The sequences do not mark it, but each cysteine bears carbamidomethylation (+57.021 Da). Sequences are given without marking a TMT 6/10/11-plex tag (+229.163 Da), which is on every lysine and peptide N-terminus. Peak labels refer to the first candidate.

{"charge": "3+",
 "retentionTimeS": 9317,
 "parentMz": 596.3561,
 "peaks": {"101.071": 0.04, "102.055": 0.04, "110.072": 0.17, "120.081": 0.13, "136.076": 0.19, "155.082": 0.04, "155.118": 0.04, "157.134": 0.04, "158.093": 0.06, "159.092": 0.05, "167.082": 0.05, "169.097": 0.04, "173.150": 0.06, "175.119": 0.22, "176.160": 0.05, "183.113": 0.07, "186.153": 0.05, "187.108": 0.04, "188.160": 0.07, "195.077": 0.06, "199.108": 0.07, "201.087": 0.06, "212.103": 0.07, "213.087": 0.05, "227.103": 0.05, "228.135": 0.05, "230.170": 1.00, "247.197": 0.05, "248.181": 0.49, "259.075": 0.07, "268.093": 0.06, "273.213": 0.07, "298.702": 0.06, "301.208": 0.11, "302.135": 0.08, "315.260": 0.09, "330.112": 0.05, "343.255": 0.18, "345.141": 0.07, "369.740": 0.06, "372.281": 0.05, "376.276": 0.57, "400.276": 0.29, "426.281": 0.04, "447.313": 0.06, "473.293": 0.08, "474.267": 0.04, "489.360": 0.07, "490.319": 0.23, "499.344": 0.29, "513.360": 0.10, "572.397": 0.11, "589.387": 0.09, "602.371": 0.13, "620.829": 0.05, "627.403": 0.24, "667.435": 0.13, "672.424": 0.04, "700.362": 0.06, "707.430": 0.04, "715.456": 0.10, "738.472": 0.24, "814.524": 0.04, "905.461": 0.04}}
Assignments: 376.276 [y1]; 490.319 [y2]; 589.387 [y3]; 301.208 [b1]; 400.276 [b2]; 499.344 [b3]; 667.435 [b5]; 738.472 [b6]; 473.293 [y2-NH3]; 672.424 [y4-CH4SO]; 273.213 [a1]; 372.281 [a2]; 102.055 [imm. E]; 230.170 [tag ion]
Best candidate: AVVPAAIAEM[Oxidation]VNK
Match probability: 99%
Modifications: oxidation on M10
Elemental formula: C74[13C]8H141N17[15N]2O22S
Precursor error: +2.0 ppm
Share of listed intensity explained: 43%
Bond coverage: 8 of 12
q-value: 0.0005
Measured neutral mass: 1786.046 Da
Stretches of unproven order: P4-A5, I7-M10

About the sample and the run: Organism: Emiliania huxleyi. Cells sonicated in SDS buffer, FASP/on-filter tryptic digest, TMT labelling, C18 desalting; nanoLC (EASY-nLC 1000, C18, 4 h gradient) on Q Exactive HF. enzyme=trypsin. The instrument was Q Exactive HF, and the fragmentation method was HCD.